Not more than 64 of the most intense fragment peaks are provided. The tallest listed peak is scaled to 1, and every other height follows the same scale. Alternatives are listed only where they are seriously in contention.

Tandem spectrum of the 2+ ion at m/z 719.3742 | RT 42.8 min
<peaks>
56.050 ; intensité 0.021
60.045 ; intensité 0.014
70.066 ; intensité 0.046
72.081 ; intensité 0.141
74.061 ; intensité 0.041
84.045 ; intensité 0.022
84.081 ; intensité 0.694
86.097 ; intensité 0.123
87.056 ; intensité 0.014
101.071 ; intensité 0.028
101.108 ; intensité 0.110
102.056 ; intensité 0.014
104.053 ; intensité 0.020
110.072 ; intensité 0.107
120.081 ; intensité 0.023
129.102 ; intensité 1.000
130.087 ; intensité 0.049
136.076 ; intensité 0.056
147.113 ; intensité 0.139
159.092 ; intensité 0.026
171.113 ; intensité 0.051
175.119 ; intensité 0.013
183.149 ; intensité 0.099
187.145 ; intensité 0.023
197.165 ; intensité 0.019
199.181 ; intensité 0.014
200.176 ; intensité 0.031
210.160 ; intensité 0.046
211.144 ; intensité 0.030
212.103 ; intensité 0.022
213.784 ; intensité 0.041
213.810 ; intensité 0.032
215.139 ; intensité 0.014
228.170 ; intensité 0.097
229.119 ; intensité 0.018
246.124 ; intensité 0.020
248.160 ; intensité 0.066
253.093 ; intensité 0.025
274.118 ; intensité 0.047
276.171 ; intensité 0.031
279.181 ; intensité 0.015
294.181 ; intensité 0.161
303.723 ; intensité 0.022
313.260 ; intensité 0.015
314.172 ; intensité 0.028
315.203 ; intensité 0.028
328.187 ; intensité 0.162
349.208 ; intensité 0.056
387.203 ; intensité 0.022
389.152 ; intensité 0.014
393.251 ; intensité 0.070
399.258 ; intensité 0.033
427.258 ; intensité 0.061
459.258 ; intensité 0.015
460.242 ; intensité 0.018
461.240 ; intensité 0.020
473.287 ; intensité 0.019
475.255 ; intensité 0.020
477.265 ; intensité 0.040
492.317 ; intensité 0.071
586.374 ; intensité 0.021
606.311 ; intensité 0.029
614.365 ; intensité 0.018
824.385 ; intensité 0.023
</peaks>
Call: KVSWLSMEQTTK
Conf.: 99%
PTMs: none
Molecular formula: C63H104N16O20S
Theoretical neutral mass: 1436.7334 Da
Backbone bonds with an ion: 8 of 11
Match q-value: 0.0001
Protein's organism: Fructobacillus tropaeoli
Neutral mass: 1436.734 Da
Order not fixed by the main ion series: K1-V2, W4-L5, S6-M7
Interpreted peaks: 60.045 is imm. S; 72.081 is imm. V; 74.061 is imm. T; 84.045 is imm. E-H2O; 84.081 is imm. K-NH3; 86.097 is imm. L/I; 101.071 is imm. Q; 101.108 is a1; 102.056 is imm. E; 104.053 is imm. M; 129.102 is y1-H2O; 130.087 is y1-NH3; 147.113 is y1; 159.092 is imm. W; 200.176 is a2; 210.160 is b2-H2O; 211.144 is b2-NH3; 228.170 is b2; 248.160 is y2; 315.203 is b3; 349.208 is y3; 387.203 is int SWL; 459.258 is y4-H2O; 460.242 is y4-NH3; 477.265 is y4; 586.374 is a5; 606.311 is y5; 614.365 is b5; 824.385 is y7

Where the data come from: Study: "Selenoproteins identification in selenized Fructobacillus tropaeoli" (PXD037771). The biological material was derived from Fructobacillus tropaeoli. The sample: strain: CRL 2034; material: cell-free extract; medium: MRSf; time: 24 h growth; extract: size-exclusion chromatography selenium peak fraction, trypsin digest. The digest was prepared with trypsin. Instrument: Q Exactive HF (fragmentation by HCD).